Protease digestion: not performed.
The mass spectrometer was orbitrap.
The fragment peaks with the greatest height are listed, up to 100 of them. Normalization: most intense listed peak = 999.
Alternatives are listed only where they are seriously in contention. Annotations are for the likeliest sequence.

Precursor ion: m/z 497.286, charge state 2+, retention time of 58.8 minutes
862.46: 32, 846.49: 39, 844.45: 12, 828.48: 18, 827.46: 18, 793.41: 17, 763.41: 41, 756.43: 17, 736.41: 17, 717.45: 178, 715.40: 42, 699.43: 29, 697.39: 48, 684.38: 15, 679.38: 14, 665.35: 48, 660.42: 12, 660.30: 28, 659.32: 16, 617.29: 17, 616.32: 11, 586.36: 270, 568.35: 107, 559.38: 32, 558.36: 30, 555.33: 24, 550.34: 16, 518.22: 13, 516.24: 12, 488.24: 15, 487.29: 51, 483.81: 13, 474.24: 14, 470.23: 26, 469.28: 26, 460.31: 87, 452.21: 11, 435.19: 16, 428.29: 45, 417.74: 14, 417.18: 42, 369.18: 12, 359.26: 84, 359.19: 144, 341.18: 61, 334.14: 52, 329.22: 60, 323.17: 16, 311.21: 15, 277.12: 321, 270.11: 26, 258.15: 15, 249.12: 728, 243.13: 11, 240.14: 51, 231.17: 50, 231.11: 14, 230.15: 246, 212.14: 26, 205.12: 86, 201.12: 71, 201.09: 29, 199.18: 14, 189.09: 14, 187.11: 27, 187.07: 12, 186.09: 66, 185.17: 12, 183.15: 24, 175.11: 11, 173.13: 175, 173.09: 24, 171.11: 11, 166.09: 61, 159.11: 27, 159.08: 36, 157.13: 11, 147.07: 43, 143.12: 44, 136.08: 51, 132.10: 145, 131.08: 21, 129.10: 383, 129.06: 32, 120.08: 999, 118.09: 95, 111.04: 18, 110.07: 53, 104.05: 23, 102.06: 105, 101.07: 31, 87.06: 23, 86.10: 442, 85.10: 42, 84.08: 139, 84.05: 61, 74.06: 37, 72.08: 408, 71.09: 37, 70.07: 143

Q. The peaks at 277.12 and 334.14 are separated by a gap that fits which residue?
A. The spacing of 57.02 matches glycine (G), whose residue mass is 57.02.

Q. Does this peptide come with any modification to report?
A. No, nothing to report.

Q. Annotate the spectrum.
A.
72.08  imm V
74.06  imm T
84.05  imm E-H2O
84.08  imm K-NH3
86.10  imm L/I
102.06  imm E
120.08  imm F
131.08  internal-GT-CO
132.10  y1
159.08  internal-GT
173.13  internal-TV-CO
187.07  internal-EG
201.12  internal-TV
212.14  internal-TK-H2O
230.15  internal-TK
231.17  y2
240.14  internal-GTV-H2O
249.12  a2
258.15  internal-GTV
277.12  b2
311.21  internal-VTK-H2O
329.22  internal-VTK
334.14  b3
359.19  internal-GTVT
359.26  y3
417.18  b4-H2O
435.19  b4
460.31  y4
516.24  b5-H2O
559.38  y5
617.29  b6-H2O
660.42  y6
699.43  y7-H2O
717.45  y7
763.41  b7
828.48  y8-H2O
844.45  b8-H2O
846.49  y8
862.46  b8

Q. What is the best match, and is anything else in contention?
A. FEGTVTKVI (confident, 99%)

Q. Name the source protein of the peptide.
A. Cold shock domain-containing protein E1 (CSDE1, O75534), residues 263 to 271.

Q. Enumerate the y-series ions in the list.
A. y1, y2, y3, y4, y5, y6, y7 and y8.

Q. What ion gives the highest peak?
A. The annotation at m/z 120.08 is imm F, which stands for the immonium ion of phenylalanine.

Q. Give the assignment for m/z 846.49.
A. m/z 846.49 is identified as y8, representing the last 8 residues (EGTVTKVI), charge 1+.